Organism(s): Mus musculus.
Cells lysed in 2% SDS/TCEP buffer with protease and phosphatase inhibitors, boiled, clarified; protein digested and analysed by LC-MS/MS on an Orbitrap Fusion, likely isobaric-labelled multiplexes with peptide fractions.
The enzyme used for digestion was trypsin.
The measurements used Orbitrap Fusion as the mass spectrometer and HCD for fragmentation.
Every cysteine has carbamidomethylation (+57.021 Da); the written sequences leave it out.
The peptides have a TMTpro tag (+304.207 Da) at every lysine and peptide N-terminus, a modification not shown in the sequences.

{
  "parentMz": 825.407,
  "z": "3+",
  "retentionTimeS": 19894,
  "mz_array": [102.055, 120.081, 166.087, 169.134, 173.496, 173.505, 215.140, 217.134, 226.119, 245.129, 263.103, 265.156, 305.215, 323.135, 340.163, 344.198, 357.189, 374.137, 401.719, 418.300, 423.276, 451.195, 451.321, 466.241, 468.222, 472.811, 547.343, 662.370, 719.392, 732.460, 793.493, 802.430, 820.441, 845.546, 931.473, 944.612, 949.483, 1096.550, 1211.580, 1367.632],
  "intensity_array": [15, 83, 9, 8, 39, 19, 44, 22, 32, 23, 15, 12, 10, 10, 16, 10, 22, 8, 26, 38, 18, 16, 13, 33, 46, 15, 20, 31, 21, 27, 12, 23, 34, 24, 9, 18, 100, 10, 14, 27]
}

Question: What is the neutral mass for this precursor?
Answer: 2473.199 Da; that is (m/z − 1.00728) times 3.

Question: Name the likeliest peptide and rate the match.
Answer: LEDGTEFDSSLPQNQPFVF (almost certain, 99%)

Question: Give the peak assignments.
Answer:
- 102.055: imm. E
- 120.081: imm. F
- 166.087: y1
- 217.134: internal PF-CO
- 226.119: internal PQ
- 245.129: internal PF
- 263.103: internal FD
- 265.156: y2
- 305.215: intact tag
- 340.163: internal PQN
- 344.198: internal PFV
- 418.300: b1
- 468.222: internal PQNQ
- 547.343: b2
- 662.370: b3
- 719.392: b4
- 802.430: b5-H2O
- 820.441: b5
- 931.473: b6-H2O
- 949.483: b6
- 1096.550: b7
- 1211.580: b8
- 1367.632: b10-H2O